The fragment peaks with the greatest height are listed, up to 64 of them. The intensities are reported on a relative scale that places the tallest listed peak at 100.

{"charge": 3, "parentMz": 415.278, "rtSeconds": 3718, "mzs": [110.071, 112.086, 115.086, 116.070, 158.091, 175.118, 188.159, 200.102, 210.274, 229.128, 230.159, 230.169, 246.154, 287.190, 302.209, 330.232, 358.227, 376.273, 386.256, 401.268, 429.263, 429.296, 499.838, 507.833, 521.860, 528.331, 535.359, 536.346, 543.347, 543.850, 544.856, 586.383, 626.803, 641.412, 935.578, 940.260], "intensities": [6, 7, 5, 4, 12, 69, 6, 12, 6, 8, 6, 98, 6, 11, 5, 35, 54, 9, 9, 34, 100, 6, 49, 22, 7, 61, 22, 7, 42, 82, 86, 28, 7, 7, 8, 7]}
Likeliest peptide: (+229.16)-GAAVIK(+229.16)AR
ID confidence: firm, 99%
Modifications: a TMT 6/10/11-plex tag on the N-terminus and a TMT 6/10/11-plex tag on K6 | Formula: C50[13C]8H104N14[15N]2O13 | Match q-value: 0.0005 | Observed mass: 1242.812 Da | Order not fixed by the main ion series: none
Matched peaks: imm. R-NH3 = 112.086, y1-NH3 = 158.091, y1 = 175.118, y2-NH3 = 229.128, tag ion = 230.169, y2 = 246.154, b1 = 287.190, y3++ = 302.209, a2 = 330.232, b2 = 358.227, a3 = 401.268, b3 = 429.263, b6++ = 499.838, b4 = 528.331, b7++ = 535.359, y3-NH3 = 586.383, b5 = 641.412

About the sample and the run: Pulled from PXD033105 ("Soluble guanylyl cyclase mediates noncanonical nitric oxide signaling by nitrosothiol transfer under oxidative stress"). Species listed for the study: Mus musculus and Rattus norvegicus. The proteins had been digested by trypsin. Source instrument: Q Exactive HF.